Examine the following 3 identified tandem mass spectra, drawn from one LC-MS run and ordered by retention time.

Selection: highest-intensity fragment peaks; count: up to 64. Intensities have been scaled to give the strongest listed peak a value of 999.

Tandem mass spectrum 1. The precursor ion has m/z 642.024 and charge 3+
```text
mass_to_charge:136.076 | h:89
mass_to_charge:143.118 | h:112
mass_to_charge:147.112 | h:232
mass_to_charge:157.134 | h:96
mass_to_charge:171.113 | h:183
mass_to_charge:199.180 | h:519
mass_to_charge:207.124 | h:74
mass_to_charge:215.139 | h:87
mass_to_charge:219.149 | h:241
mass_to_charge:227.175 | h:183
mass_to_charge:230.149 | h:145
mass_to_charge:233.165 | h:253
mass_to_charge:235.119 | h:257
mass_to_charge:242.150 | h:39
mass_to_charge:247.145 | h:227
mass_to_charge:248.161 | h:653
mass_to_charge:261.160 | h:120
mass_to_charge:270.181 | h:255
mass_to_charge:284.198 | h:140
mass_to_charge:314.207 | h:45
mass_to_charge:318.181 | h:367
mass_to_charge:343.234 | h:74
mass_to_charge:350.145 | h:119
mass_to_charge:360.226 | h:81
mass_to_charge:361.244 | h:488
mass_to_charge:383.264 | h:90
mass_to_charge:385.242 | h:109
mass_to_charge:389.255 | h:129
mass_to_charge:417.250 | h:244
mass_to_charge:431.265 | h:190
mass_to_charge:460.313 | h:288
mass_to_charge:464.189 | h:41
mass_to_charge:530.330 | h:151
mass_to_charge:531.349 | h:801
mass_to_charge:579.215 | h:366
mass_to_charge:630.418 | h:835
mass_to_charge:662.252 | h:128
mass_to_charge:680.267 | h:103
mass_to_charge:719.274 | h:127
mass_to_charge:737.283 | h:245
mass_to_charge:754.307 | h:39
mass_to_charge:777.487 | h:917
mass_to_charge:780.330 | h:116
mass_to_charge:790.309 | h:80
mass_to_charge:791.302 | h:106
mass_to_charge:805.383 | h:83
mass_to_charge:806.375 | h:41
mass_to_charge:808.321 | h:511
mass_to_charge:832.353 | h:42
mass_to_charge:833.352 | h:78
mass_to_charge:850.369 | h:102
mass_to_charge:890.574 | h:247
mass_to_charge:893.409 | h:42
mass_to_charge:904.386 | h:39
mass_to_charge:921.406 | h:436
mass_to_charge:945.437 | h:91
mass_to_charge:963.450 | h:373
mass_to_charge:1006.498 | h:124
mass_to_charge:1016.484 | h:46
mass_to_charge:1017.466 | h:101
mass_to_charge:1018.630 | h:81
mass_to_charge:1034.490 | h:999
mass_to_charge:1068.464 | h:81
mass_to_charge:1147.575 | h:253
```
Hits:
1. ILPHDNDTGALFVAVITK	99%
Intensity explained: 81% | Bond coverage: 12 of 17 | Protein's organism: Dreissena polymorpha
Fragment assignments:
```text
mass_to_charge:136.076 | h:89 | annotation:unknown
mass_to_charge:143.118 | h:112 | annotation:VA-28 internal
mass_to_charge:147.112 | h:232 | annotation:y1
mass_to_charge:157.134 | h:96 | annotation:unknown
mass_to_charge:171.113 | h:183 | annotation:VA internal
mass_to_charge:199.180 | h:519 | annotation:a2
mass_to_charge:207.124 | h:74 | annotation:PH-28 internal
mass_to_charge:215.139 | h:87 | annotation:IT internal
mass_to_charge:219.149 | h:241 | annotation:FV-28 internal
mass_to_charge:227.175 | h:183 | annotation:b2
mass_to_charge:230.149 | h:145 | annotation:y2-18
mass_to_charge:233.165 | h:253 | annotation:LF-28 internal
mass_to_charge:235.119 | h:257 | annotation:PH internal
mass_to_charge:242.150 | h:39 | annotation:GAL internal
mass_to_charge:247.145 | h:227 | annotation:FV internal
mass_to_charge:248.161 | h:653 | annotation:y2
mass_to_charge:261.160 | h:120 | annotation:LF internal
mass_to_charge:270.181 | h:255 | annotation:VAV internal
mass_to_charge:284.198 | h:140 | annotation:AVI internal
mass_to_charge:314.207 | h:45 | annotation:VIT internal
mass_to_charge:318.181 | h:367 | annotation:FVA internal
mass_to_charge:343.234 | h:74 | annotation:y3-18
mass_to_charge:350.145 | h:119 | annotation:PHD internal
mass_to_charge:360.226 | h:81 | annotation:LFV internal
mass_to_charge:361.244 | h:488 | annotation:y3
mass_to_charge:383.264 | h:90 | annotation:VAVI internal
mass_to_charge:385.242 | h:109 | annotation:AVIT internal
mass_to_charge:389.255 | h:129 | annotation:unknown
mass_to_charge:417.250 | h:244 | annotation:FVAV internal
mass_to_charge:431.265 | h:190 | annotation:ALFV internal
mass_to_charge:460.313 | h:288 | annotation:y4
mass_to_charge:464.189 | h:41 | annotation:PHDN internal
mass_to_charge:530.330 | h:151 | annotation:unknown
mass_to_charge:531.349 | h:801 | annotation:y5
mass_to_charge:579.215 | h:366 | annotation:PHDND internal
mass_to_charge:630.418 | h:835 | annotation:y6
mass_to_charge:662.252 | h:128 | annotation:unknown
mass_to_charge:680.267 | h:103 | annotation:PHDNDT internal
mass_to_charge:719.274 | h:127 | annotation:unknown
mass_to_charge:737.283 | h:245 | annotation:unknown
mass_to_charge:754.307 | h:39 | annotation:unknown
mass_to_charge:777.487 | h:917 | annotation:y7
mass_to_charge:780.330 | h:116 | annotation:unknown
mass_to_charge:790.309 | h:80 | annotation:unknown
mass_to_charge:791.302 | h:106 | annotation:unknown
mass_to_charge:805.383 | h:83 | annotation:b7
mass_to_charge:806.375 | h:41 | annotation:unknown
mass_to_charge:808.321 | h:511 | annotation:unknown
mass_to_charge:832.353 | h:42 | annotation:unknown
mass_to_charge:833.352 | h:78 | annotation:unknown
mass_to_charge:850.369 | h:102 | annotation:unknown
mass_to_charge:890.574 | h:247 | annotation:y8
mass_to_charge:893.409 | h:42 | annotation:unknown
mass_to_charge:904.386 | h:39 | annotation:unknown
mass_to_charge:921.406 | h:436 | annotation:unknown
mass_to_charge:945.437 | h:91 | annotation:b9-18
mass_to_charge:963.450 | h:373 | annotation:b9
mass_to_charge:1006.498 | h:124 | annotation:a10
mass_to_charge:1016.484 | h:46 | annotation:b10-18
mass_to_charge:1017.466 | h:101 | annotation:b10-17
mass_to_charge:1018.630 | h:81 | annotation:y10
mass_to_charge:1034.490 | h:999 | annotation:b10
mass_to_charge:1068.464 | h:81 | annotation:unknown
mass_to_charge:1147.575 | h:253 | annotation:b11
```

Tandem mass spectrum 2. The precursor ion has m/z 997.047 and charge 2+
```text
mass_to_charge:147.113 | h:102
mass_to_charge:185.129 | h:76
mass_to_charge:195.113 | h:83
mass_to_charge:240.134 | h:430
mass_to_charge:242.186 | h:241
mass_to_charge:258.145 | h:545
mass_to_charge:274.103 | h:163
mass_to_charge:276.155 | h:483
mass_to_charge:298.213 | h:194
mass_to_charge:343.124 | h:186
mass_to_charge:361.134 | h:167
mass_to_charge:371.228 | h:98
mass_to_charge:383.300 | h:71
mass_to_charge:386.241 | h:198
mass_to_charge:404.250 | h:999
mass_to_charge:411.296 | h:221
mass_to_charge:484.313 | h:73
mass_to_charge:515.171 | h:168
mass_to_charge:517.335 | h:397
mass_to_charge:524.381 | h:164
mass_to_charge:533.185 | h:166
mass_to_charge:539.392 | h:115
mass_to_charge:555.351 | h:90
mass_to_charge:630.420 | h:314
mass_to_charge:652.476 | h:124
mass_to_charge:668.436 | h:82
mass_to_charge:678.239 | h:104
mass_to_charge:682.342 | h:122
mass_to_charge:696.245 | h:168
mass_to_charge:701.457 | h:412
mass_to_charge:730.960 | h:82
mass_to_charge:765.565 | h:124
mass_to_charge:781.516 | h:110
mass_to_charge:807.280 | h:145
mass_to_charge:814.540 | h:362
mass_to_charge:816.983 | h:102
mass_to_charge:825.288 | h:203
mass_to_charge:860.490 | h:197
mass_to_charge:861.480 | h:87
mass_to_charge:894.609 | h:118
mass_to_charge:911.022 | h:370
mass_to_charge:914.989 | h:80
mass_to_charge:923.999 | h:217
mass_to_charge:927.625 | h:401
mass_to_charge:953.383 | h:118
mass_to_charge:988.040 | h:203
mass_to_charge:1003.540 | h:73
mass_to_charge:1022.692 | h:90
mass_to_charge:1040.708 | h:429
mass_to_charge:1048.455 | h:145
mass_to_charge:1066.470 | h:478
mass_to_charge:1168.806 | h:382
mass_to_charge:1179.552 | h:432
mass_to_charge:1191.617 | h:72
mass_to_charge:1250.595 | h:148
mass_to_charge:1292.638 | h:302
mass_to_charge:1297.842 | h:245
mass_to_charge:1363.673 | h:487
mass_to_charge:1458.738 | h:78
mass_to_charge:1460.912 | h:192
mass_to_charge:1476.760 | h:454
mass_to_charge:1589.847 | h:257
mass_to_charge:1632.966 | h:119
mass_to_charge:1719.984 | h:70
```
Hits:
1. GDTSGDYEKLLLALIKEK	99%
Intensity explained: 85% | Bond coverage: 15 of 17 | Protein's organism: Dreissena polymorpha
Fragment assignments:
```text
mass_to_charge:147.113 | h:102 | annotation:y1
mass_to_charge:185.129 | h:76 | annotation:LA internal
mass_to_charge:195.113 | h:83 | annotation:unknown
mass_to_charge:240.134 | h:430 | annotation:unknown
mass_to_charge:242.186 | h:241 | annotation:KL internal
mass_to_charge:258.145 | h:545 | annotation:y2-18
mass_to_charge:274.103 | h:163 | annotation:b3
mass_to_charge:276.155 | h:483 | annotation:y2
mass_to_charge:298.213 | h:194 | annotation:LLA internal
mass_to_charge:343.124 | h:186 | annotation:b4-18
mass_to_charge:361.134 | h:167 | annotation:b4
mass_to_charge:371.228 | h:98 | annotation:EKL internal
mass_to_charge:383.300 | h:71 | annotation:unknown
mass_to_charge:386.241 | h:198 | annotation:y3-18
mass_to_charge:404.250 | h:999 | annotation:y3
mass_to_charge:411.296 | h:221 | annotation:LLLA internal
mass_to_charge:484.313 | h:73 | annotation:EKLL internal
mass_to_charge:515.171 | h:168 | annotation:b6-18
mass_to_charge:517.335 | h:397 | annotation:y4
mass_to_charge:524.381 | h:164 | annotation:unknown
mass_to_charge:533.185 | h:166 | annotation:b6
mass_to_charge:539.392 | h:115 | annotation:unknown
mass_to_charge:555.351 | h:90 | annotation:unknown
mass_to_charge:630.420 | h:314 | annotation:y5
mass_to_charge:652.476 | h:124 | annotation:unknown
mass_to_charge:668.436 | h:82 | annotation:unknown
mass_to_charge:678.239 | h:104 | annotation:b7-18
mass_to_charge:682.342 | h:122 | annotation:b13^2+
mass_to_charge:696.245 | h:168 | annotation:b7
mass_to_charge:701.457 | h:412 | annotation:y6
mass_to_charge:730.960 | h:82 | annotation:y12^2+
mass_to_charge:765.565 | h:124 | annotation:unknown
mass_to_charge:781.516 | h:110 | annotation:unknown
mass_to_charge:807.280 | h:145 | annotation:b8-18
mass_to_charge:814.540 | h:362 | annotation:y7
mass_to_charge:816.983 | h:102 | annotation:y14^2+
mass_to_charge:825.288 | h:203 | annotation:b8
mass_to_charge:860.490 | h:197 | annotation:unknown
mass_to_charge:861.480 | h:87 | annotation:unknown
mass_to_charge:894.609 | h:118 | annotation:unknown
mass_to_charge:911.022 | h:370 | annotation:y16^2+
mass_to_charge:914.989 | h:80 | annotation:b17-18^2+
mass_to_charge:923.999 | h:217 | annotation:b17^2+
mass_to_charge:927.625 | h:401 | annotation:y8
mass_to_charge:953.383 | h:118 | annotation:b9
mass_to_charge:988.040 | h:203 | annotation:precursor-18^2+
mass_to_charge:1003.540 | h:73 | annotation:unknown
mass_to_charge:1022.692 | h:90 | annotation:y9-18
mass_to_charge:1040.708 | h:429 | annotation:y9
mass_to_charge:1048.455 | h:145 | annotation:b10-18
mass_to_charge:1066.470 | h:478 | annotation:b10
mass_to_charge:1168.806 | h:382 | annotation:y10
mass_to_charge:1179.552 | h:432 | annotation:b11
mass_to_charge:1191.617 | h:72 | annotation:unknown
mass_to_charge:1250.595 | h:148 | annotation:unknown
mass_to_charge:1292.638 | h:302 | annotation:b12
mass_to_charge:1297.842 | h:245 | annotation:y11
mass_to_charge:1363.673 | h:487 | annotation:b13
mass_to_charge:1458.738 | h:78 | annotation:b14-18
mass_to_charge:1460.912 | h:192 | annotation:y12
mass_to_charge:1476.760 | h:454 | annotation:b14
mass_to_charge:1589.847 | h:257 | annotation:b15
mass_to_charge:1632.966 | h:119 | annotation:y14
mass_to_charge:1719.984 | h:70 | annotation:y15
```

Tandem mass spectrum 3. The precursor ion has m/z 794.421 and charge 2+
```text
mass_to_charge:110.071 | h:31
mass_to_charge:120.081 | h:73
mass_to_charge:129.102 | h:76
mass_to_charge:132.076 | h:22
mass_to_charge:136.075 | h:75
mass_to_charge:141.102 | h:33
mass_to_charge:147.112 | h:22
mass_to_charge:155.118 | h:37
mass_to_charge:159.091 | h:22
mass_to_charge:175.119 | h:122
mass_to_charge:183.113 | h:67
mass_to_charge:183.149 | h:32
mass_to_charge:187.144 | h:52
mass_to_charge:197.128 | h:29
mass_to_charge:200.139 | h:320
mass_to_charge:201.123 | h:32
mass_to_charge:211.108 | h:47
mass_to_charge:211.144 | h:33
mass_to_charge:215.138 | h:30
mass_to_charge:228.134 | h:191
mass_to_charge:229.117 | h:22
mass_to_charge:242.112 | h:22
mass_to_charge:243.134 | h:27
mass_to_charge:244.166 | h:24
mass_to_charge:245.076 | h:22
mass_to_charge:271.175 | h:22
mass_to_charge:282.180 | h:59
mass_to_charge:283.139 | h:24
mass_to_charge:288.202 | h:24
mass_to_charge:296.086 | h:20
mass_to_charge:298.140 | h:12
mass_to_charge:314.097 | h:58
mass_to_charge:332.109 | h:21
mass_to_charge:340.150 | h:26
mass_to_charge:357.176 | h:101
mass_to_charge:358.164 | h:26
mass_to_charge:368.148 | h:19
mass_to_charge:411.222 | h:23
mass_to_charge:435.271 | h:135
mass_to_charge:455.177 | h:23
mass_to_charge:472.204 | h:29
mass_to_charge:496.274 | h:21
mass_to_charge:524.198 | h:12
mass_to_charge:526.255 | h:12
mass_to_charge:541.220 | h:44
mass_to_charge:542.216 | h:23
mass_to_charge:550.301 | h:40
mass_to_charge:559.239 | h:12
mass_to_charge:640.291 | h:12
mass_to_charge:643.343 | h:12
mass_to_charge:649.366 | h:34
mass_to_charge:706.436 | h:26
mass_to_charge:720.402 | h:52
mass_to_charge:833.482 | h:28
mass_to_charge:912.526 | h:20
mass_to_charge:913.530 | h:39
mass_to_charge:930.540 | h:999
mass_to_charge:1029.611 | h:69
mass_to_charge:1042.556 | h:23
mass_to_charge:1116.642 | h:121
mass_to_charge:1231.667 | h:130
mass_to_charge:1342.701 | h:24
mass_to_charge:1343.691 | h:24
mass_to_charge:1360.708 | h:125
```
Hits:
1. NLEDSVPLAVDFIR	99%
Intensity explained: 81% | Bond coverage: 12 of 13 | Protein's organism: Dreissena polymorpha
Fragment assignments:
```text
mass_to_charge:110.071 | h:31 | annotation:unknown
mass_to_charge:120.081 | h:73 | annotation:F immonium
mass_to_charge:129.102 | h:76 | annotation:unknown
mass_to_charge:132.076 | h:22 | annotation:unknown
mass_to_charge:136.075 | h:75 | annotation:unknown
mass_to_charge:141.102 | h:33 | annotation:unknown
mass_to_charge:147.112 | h:22 | annotation:unknown
mass_to_charge:155.118 | h:37 | annotation:unknown
mass_to_charge:159.091 | h:22 | annotation:unknown
mass_to_charge:175.119 | h:122 | annotation:y1
mass_to_charge:183.113 | h:67 | annotation:unknown
mass_to_charge:183.149 | h:32 | annotation:PL-28 internal
mass_to_charge:187.144 | h:52 | annotation:unknown
mass_to_charge:197.128 | h:29 | annotation:VP internal
mass_to_charge:200.139 | h:320 | annotation:a2
mass_to_charge:201.123 | h:32 | annotation:unknown
mass_to_charge:211.108 | h:47 | annotation:b2-17
mass_to_charge:211.144 | h:33 | annotation:PL internal
mass_to_charge:215.138 | h:30 | annotation:LE-28 internal
mass_to_charge:228.134 | h:191 | annotation:b2
mass_to_charge:229.117 | h:22 | annotation:unknown
mass_to_charge:242.112 | h:22 | annotation:unknown
mass_to_charge:243.134 | h:27 | annotation:LE internal
mass_to_charge:244.166 | h:24 | annotation:unknown
mass_to_charge:245.076 | h:22 | annotation:ED internal
mass_to_charge:271.175 | h:22 | annotation:y2-17
mass_to_charge:282.180 | h:59 | annotation:PLA internal
mass_to_charge:283.139 | h:24 | annotation:unknown
mass_to_charge:288.202 | h:24 | annotation:y2
mass_to_charge:296.086 | h:20 | annotation:unknown
mass_to_charge:298.140 | h:12 | annotation:unknown
mass_to_charge:314.097 | h:58 | annotation:EDS-18 internal
mass_to_charge:332.109 | h:21 | annotation:EDS internal
mass_to_charge:340.150 | h:26 | annotation:b3-17
mass_to_charge:357.176 | h:101 | annotation:b3
mass_to_charge:358.164 | h:26 | annotation:LED internal
mass_to_charge:368.148 | h:19 | annotation:unknown
mass_to_charge:411.222 | h:23 | annotation:unknown
mass_to_charge:435.271 | h:135 | annotation:y3
mass_to_charge:455.177 | h:23 | annotation:b4-17
mass_to_charge:472.204 | h:29 | annotation:b4
mass_to_charge:496.274 | h:21 | annotation:PLAVD internal
mass_to_charge:524.198 | h:12 | annotation:unknown
mass_to_charge:526.255 | h:12 | annotation:unknown
mass_to_charge:541.220 | h:44 | annotation:b5-18
mass_to_charge:542.216 | h:23 | annotation:unknown
mass_to_charge:550.301 | h:40 | annotation:y4
mass_to_charge:559.239 | h:12 | annotation:b5
mass_to_charge:640.291 | h:12 | annotation:b6-18
mass_to_charge:643.343 | h:12 | annotation:PLAVDF internal
mass_to_charge:649.366 | h:34 | annotation:y5
mass_to_charge:706.436 | h:26 | annotation:unknown
mass_to_charge:720.402 | h:52 | annotation:y6
mass_to_charge:833.482 | h:28 | annotation:y7
mass_to_charge:912.526 | h:20 | annotation:y8-18
mass_to_charge:913.530 | h:39 | annotation:unknown
mass_to_charge:930.540 | h:999 | annotation:y8
mass_to_charge:1029.611 | h:69 | annotation:y9
mass_to_charge:1042.556 | h:23 | annotation:unknown
mass_to_charge:1116.642 | h:121 | annotation:y10
mass_to_charge:1231.667 | h:130 | annotation:y11
mass_to_charge:1342.701 | h:24 | annotation:y12-18
mass_to_charge:1343.691 | h:24 | annotation:y12-17
mass_to_charge:1360.708 | h:125 | annotation:y12
```

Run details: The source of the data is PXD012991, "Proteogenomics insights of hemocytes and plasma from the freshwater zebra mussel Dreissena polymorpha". The sample under study is from Dreissena polymorpha. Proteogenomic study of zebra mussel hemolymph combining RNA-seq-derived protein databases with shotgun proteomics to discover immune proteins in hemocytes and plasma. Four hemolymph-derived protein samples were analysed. The digestion used trypsin. Acquisition was done on Q Exactive.